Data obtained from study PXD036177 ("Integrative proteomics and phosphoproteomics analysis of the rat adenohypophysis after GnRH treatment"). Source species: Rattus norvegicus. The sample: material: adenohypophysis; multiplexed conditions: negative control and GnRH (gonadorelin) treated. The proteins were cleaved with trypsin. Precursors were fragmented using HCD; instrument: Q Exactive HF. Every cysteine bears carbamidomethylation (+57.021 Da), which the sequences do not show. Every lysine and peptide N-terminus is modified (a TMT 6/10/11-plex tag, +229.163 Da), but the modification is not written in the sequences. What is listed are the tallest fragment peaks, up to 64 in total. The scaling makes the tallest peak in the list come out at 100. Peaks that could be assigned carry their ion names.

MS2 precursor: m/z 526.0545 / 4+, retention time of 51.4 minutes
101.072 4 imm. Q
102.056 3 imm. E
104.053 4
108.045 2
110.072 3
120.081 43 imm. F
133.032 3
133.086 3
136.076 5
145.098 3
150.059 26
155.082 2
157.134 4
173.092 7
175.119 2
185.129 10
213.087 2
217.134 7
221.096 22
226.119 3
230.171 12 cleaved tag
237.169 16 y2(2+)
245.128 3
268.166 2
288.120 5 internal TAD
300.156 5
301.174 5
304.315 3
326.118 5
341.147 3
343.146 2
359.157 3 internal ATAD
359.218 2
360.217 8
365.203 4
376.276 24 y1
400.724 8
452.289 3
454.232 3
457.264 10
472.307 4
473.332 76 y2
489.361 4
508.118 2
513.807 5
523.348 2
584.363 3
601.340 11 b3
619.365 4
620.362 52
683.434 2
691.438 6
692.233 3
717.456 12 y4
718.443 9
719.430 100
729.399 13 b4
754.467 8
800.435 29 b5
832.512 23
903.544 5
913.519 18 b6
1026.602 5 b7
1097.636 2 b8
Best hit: ELEQALLATADPFPK, 99%
Formula: C91[13C]8H159N19[15N]2O28
Calculated monoisotopic mass: 2100.1873 Da
Precursor error: +0.8 ppm
Matched intensity: 41%
Cleavages seen: 9 of 14
Protein's organism: Rattus norvegicus